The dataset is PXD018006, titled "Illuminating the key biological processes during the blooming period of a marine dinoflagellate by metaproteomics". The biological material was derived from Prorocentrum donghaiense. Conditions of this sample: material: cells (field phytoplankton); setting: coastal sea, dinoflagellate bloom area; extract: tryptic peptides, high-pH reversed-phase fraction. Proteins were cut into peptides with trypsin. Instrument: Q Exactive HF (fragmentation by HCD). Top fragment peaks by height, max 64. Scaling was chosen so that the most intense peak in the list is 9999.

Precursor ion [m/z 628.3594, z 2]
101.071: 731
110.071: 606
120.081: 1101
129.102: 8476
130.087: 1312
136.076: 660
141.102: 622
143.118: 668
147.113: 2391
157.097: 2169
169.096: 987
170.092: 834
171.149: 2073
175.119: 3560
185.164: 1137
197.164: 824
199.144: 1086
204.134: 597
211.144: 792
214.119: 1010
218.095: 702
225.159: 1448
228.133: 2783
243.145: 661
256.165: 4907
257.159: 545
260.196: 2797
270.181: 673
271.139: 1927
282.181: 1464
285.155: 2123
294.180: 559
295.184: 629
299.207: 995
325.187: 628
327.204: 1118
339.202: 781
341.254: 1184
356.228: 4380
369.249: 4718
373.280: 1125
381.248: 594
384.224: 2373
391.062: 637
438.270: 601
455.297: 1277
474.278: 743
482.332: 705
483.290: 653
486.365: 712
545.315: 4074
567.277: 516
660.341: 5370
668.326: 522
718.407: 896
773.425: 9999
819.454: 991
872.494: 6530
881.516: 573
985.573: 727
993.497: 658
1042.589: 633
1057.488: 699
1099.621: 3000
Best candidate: GVGGLVLDANGKR (confident)
Chemical formula: C53H94N18O17 | Intensity explained: 56% | Bonds covered: 9 of 12 | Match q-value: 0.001 | Neutral mass: 1254.704 Da | Residues the ladder does not order: G1-V2, N10-K12
Peak identities:
a2: 129.102
b2: 157.097
y1: 175.119
b3: 214.119
int. GGL: 228.133
a4: 243.145
int. GLV: 270.181
b4: 271.139
int. VGGL: 327.204
a5: 356.228
b5: 384.224
a6: 455.297
y4: 474.278
b6: 483.290
y5: 545.315
y6: 660.341
y7: 773.425
y8: 872.494
y9: 985.573
y10: 1042.589
y11: 1099.621